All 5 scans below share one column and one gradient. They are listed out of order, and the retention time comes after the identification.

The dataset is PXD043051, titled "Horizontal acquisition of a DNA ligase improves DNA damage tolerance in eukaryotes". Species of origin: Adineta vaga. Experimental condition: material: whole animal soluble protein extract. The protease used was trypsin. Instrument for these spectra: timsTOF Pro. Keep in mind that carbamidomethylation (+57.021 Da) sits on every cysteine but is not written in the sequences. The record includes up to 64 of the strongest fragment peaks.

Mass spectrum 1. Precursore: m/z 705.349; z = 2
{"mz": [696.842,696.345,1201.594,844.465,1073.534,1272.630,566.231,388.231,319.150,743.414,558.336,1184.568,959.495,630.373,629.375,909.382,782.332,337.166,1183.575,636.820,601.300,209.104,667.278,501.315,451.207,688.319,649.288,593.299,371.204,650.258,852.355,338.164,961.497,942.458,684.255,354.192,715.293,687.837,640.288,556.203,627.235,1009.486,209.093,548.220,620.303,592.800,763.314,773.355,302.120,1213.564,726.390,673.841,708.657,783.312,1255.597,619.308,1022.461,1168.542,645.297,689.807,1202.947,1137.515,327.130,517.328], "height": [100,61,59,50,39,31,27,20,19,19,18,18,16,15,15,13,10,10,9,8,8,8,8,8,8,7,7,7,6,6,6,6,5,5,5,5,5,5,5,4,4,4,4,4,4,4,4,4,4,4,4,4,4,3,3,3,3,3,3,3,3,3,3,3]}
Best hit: HAQNDTNAGINVR - 0.99
Assignments: 388.23 = y3+, 501.32 = y4+, 558.34 = y5+, 629.38 = y6+, 743.41 = y7+, 844.47 = y8+, 959.50 = y9+, 1073.53 = y10+, 1201.59 = y11+, 601.30 = y11++, 1272.63 = y12+, 636.82 = y12++, 209.10 = b2+, 337.17 = b3+, 451.21 = b4+, 566.23 = b5+, 667.28 = b6+, 852.36 = b8+, 909.38 = b9+, 1022.46 = b10+, 371.20 = y3-NH3+, 726.39 = y7-NH3+, 942.46 = y9-NH3+, 1183.58 = y11-H2O+, 1184.57 = y11-NH3+, 1255.60 = y12-NH3+, 319.15 = b3-H2O+, 548.22 = b5-H2O+, 650.26 = b6-NH3+, 763.31 = b7-H2O+, 696.35 = p-H2O++, 696.84 = p-NH3++
RT: 9.4 min

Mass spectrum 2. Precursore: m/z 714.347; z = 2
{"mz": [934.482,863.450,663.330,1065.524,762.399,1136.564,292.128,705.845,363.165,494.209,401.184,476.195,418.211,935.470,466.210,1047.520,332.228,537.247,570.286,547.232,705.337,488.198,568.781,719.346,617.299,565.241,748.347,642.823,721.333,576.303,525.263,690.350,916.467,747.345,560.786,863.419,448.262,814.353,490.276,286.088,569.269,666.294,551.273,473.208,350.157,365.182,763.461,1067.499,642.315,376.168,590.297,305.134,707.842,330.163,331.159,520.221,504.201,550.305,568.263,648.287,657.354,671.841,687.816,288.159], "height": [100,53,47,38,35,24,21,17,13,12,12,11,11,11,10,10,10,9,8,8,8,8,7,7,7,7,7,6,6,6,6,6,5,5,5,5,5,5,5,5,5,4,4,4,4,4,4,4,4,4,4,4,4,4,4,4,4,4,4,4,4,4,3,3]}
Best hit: SGFAMATVSEDGKK - 0.99
Assignments: 332.23 = y3+, 576.30 = y5+, 663.33 = y6+, 762.40 = y7+, 863.45 = y8+, 934.48 = y9+, 1065.52 = y10+, 1136.56 = y11+, 568.78 = y11++, 642.32 = y12++, 292.13 = b3+, 363.17 = b4+, 494.21 = b5+, 565.24 = b6+, 666.29 = b7+, 916.47 = y9-H2O+, 1047.52 = y10-H2O+, 476.20 = b5-H2O+, 547.23 = b6-H2O+, 648.29 = b7-H2O+, 747.35 = b8-H2O+, 466.21 = a5+, 537.25 = a6+, 705.34 = p-H2O++, 705.85 = p-NH3++
RT: 25.5 min

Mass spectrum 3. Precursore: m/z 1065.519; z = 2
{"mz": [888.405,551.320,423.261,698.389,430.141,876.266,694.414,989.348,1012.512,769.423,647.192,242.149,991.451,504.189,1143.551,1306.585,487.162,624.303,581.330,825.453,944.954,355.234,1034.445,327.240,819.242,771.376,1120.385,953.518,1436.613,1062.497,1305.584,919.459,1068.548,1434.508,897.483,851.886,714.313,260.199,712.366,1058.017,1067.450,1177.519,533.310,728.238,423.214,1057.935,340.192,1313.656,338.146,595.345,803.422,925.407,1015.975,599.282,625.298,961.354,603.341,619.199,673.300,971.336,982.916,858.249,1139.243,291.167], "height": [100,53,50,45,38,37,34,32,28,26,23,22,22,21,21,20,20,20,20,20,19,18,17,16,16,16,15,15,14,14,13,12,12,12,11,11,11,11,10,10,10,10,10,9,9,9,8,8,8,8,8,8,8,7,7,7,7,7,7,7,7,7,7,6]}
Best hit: VAALPEIMQDAGYFTTMSGK - 0.99
Assignments: 291.17 = y3+, 624.30 = y6+, 771.38 = y7+, 991.45 = y9+, 1062.50 = y10+, 1177.52 = y11+, 1305.58 = y12+, 1436.61 = y13+, 888.41 = y16++, 944.95 = y17++, 1015.98 = y19++, 242.15 = b3+, 355.23 = b4+, 581.33 = b6+, 694.41 = b7+, 825.45 = b8+, 953.52 = b9+, 1068.55 = b10+, 327.24 = a4+, 714.31 = PEIMQD internal, 1306.59 = y12+ 13C
RT: 87.4 min

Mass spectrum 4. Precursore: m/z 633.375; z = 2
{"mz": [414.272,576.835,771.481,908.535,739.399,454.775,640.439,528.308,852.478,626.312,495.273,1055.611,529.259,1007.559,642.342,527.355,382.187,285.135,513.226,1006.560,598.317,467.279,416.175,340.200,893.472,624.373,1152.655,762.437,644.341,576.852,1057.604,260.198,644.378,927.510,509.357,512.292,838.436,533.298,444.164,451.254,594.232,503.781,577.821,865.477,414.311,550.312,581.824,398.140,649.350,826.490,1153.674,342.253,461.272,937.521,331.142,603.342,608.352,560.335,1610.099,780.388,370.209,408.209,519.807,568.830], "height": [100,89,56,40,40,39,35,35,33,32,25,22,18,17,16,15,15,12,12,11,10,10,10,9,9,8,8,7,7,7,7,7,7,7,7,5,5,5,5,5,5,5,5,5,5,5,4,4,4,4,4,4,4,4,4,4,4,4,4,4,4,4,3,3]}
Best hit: LPFHMLLPGLK - 0.99
Assignments: 260.20 = y2+, 414.27 = y4+, 527.36 = y5+, 640.44 = y6+, 771.48 = y7+, 908.54 = y8+, 454.78 = y8++, 1055.61 = y9+, 528.31 = y9++, 1152.66 = y10+, 576.84 = y10++, 495.27 = b4+, 626.31 = b5+, 739.40 = b6+, 852.48 = b7+, 1006.56 = b9+, 503.78 = b9++, 340.20 = b3-H2O+, 467.28 = a4+, 598.32 = a5+, 624.37 = p-H2O++, 285.14 = FH internal, 382.19 = PFH internal, 416.18 = FHM internal, 513.23 = PFHM internal, 529.26 = FHML internal
RT: 71.3 min

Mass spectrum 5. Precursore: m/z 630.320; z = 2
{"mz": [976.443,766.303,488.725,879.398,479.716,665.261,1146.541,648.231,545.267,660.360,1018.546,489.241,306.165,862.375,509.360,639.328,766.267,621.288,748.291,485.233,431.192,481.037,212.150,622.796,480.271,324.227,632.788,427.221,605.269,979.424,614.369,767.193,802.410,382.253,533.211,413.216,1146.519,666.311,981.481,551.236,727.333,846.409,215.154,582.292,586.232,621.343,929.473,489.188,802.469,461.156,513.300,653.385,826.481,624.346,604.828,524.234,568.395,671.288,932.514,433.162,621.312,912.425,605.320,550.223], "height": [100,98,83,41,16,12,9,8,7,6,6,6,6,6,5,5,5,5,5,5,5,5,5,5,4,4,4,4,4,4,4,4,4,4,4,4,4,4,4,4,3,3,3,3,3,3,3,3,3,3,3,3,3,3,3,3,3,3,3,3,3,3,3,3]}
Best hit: IGLPLTDDEMR - 0.99
Assignments: 306.17 = y2+, 550.22 = y4+, 665.26 = y5+, 766.30 = y6+, 879.40 = y7+, 976.44 = y8+, 488.73 = y8++, 545.27 = y9++, 1146.54 = y10+, 533.21 = y4-NH3+, 648.23 = y5-NH3+, 748.29 = y6-H2O+, 862.38 = y7-NH3+, 431.19 = y7-H2O++, 479.72 = y8-H2O++, 621.31 = p-H2O++, 324.23 = LPL internal, 427.22 = PLTD internal, 461.16 = TDDE internal, 671.29 = PLTDDE internal
RT: 58.2 min